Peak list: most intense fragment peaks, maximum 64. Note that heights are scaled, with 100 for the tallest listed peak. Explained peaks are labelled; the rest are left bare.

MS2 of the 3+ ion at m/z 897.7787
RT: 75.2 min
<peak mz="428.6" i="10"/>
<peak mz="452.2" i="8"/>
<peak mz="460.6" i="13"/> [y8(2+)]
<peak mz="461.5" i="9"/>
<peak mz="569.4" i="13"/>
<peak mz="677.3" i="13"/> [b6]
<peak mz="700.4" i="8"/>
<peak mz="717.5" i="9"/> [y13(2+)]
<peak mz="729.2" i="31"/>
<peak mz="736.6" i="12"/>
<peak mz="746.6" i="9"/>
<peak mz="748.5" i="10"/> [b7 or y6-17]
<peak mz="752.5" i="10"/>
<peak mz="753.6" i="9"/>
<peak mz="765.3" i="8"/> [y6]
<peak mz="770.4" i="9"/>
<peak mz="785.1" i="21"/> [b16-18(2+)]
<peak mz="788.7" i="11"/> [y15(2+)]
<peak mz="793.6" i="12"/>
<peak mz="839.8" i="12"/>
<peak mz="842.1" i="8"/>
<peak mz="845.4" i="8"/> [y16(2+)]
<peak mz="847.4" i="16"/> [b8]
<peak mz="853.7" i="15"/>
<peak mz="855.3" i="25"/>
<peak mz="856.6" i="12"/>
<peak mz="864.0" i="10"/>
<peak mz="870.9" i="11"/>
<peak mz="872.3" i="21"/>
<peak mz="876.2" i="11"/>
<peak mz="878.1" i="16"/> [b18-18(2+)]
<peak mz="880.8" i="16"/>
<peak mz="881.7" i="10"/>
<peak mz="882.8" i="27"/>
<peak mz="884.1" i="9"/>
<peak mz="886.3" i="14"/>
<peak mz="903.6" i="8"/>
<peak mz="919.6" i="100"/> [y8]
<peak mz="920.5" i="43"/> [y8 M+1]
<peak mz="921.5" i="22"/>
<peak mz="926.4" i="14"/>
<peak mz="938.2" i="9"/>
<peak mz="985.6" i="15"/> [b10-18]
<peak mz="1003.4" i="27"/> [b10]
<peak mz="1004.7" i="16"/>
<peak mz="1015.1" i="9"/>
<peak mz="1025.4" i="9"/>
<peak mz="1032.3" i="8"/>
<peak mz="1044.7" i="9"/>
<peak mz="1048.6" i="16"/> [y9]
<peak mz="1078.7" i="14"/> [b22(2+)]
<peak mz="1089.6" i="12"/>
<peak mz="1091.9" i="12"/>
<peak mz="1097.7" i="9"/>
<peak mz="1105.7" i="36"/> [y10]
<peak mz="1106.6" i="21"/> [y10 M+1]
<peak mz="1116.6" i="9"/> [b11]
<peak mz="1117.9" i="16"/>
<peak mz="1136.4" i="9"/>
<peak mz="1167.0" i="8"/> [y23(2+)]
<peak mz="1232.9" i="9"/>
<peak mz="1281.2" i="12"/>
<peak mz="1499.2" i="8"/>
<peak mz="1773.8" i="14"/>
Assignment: MVEMGEAVGVIAAQSIGEPGTQLTM[+15.9949]R
Match probability: 90%
Molecular formula: C112H191N31O39S3 | Theoretical neutral mass: 2690.3078 Da

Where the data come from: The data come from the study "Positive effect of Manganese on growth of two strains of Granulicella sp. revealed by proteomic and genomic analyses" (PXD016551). Source species: Granulicella sp. Sample details: strain: WH15; genome: CP042596; material: cells (cytosolic protein extract); time: day 4 of growth; medium: PSYL5 medium. Digestion enzyme: trypsin. Instrument and fragmentation method: LTQ Orbitrap Velos, CID. Low-resolution MS/MS; allow 0.5 m/z on fragment masses.